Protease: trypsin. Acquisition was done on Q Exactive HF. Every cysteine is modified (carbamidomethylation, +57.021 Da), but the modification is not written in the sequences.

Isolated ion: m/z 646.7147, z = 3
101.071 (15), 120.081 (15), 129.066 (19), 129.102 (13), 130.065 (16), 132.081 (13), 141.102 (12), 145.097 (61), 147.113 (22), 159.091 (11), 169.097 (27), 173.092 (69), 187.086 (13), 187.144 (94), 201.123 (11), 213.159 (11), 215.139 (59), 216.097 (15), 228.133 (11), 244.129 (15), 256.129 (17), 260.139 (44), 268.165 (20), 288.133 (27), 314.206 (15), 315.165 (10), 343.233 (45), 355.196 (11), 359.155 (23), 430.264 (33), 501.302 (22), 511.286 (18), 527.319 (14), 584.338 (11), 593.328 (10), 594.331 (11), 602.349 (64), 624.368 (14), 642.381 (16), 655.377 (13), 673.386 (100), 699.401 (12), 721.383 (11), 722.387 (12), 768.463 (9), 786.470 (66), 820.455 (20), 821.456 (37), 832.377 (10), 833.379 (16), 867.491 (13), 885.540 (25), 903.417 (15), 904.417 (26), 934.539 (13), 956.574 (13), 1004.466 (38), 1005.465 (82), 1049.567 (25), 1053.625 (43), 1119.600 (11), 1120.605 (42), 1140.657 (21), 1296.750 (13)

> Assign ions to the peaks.
129.102 is y1-H2O; 141.102 is internal PA-CO; 145.097 is internal AT-CO; 147.113 is y1; 169.097 is internal PA; 173.092 is internal AT; 187.144 is a2; 201.123 is internal VT; 213.159 is internal IV; 215.139 is b2; 216.097 is internal TN; 228.133 is internal NI; 244.129 is internal GVS; 256.129 is internal SPA; 268.165 is internal PAV; 314.206 is b3; 315.165 is internal VTN; 343.233 is y3; 355.196 is internal VSPA; 430.264 is y4; 501.302 is y5; 511.286 is b5-H2O; 527.319 is y11++; 584.338 is y6-H2O; 602.349 is y6; 624.368 is b6-H2O; 642.381 is b6; 655.377 is y7-H2O; 673.386 is y7; 699.401 is b7; 768.463 is y8-H2O; 786.470 is y8; 867.491 is b9-H2O; 885.540 is y9; 956.574 is y10; 1053.625 is y11; 1140.657 is y12; 1296.750 is y14

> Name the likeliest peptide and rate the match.
TIVTNIGVSPAVLATASPVK
Estimated confidence: very high, 99%

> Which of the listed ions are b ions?
b2, b3, b6 and b7.

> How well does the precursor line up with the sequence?
The error is +1.3 ppm, given a calculated m/z of 646.7139.

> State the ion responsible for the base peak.
That's y7 at m/z 673.386, in other words the last 7 residues (ATASPVK), charge 1+.

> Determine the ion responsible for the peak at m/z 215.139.
m/z 215.139 represents b2, namely the first 2 residues (TI), charge 1+.